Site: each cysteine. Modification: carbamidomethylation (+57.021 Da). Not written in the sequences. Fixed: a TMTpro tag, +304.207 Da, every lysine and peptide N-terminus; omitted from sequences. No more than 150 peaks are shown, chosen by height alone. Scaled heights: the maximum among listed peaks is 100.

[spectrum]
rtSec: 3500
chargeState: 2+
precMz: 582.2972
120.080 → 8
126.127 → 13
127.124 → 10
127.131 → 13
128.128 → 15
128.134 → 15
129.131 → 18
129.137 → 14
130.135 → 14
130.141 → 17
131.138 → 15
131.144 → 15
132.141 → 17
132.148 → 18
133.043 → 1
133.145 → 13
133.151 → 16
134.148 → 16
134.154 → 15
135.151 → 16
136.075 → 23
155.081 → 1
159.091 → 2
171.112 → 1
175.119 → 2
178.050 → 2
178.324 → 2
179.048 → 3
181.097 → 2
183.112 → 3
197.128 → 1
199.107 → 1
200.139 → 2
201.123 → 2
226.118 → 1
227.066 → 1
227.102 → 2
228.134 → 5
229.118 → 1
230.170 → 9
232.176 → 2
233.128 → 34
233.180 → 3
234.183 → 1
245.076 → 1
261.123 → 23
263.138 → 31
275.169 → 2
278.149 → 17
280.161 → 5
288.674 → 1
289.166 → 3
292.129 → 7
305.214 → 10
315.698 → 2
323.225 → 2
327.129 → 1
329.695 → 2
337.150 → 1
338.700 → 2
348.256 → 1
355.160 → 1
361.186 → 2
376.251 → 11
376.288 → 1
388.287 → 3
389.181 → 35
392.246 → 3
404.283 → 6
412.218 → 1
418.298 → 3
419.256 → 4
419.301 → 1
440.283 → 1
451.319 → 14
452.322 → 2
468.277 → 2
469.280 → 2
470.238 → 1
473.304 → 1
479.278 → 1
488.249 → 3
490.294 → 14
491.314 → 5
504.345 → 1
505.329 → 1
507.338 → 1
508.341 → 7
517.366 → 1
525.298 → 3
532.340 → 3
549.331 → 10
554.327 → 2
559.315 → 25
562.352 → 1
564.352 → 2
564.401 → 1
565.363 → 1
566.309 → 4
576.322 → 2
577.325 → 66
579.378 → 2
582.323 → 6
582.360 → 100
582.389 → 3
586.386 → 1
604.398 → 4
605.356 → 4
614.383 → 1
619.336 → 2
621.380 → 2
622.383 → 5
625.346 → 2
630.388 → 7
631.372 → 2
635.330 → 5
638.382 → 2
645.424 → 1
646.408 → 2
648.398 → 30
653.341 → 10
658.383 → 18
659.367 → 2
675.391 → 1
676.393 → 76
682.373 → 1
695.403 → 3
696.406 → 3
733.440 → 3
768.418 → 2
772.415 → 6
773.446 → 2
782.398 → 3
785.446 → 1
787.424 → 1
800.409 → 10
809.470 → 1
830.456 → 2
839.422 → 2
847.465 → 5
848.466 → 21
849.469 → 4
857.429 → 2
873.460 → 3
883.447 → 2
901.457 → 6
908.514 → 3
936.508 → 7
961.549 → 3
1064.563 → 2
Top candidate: SSSSFTPF
How sure: low
Alternative assignments: none in contention
Precursor neutral mass: 1162.580 Da
Peak annotations: F immonium at 120.080; tag reporter at 126.127; tag reporter at 127.124; tag reporter at 127.131; tag reporter at 128.128; tag reporter at 128.134; tag reporter at 129.131; tag reporter at 129.137; tag reporter at 130.135; tag reporter at 130.141; tag reporter at 131.138; tag reporter at 131.144; tag reporter at 132.141; tag reporter at 132.148; tag reporter at 133.145; tag reporter at 133.151; tag reporter at 134.148; tag reporter at 134.154; tag reporter at 135.151; y2 at 263.138; tag ion at 305.214; b1 at 392.246; b2 at 479.278; b3 at 566.309; a4 at 625.346; b4-H2O at 635.330; b4 at 653.341; a5 at 772.415; b5-H2O at 782.398; b5 at 800.409; a6 at 873.460; b6-H2O at 883.447; b6 at 901.457

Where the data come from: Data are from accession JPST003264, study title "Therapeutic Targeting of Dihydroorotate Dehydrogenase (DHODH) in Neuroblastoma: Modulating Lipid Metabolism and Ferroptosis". Sample source (organism): Homo sapiens. Cells lysed in SDC/SLS phase-transfer buffer, reduced, alkylated, Lys-C/trypsin digested, TMTpro 18-plex labelled, pooled, high-pH reversed-phase fractionated into 8 fractions; nano-LC C18 50 min gradient, Orbitrap Fusion Lumos DDA HCD MS2. Conditions of this sample: strain: SK-N-BE(2)C; material: cells; medium: DMEM with 10% fetal bovine serum; mixed conditions: Regorafenib vs DMSO vehicle, DHODH shRNA knockdown vs LacZ control; fraction: fraction 7. The enzyme used for digestion was trypsin. Peptides were fragmented with HCD and the spectra were recorded on Orbitrap Fusion Lumos.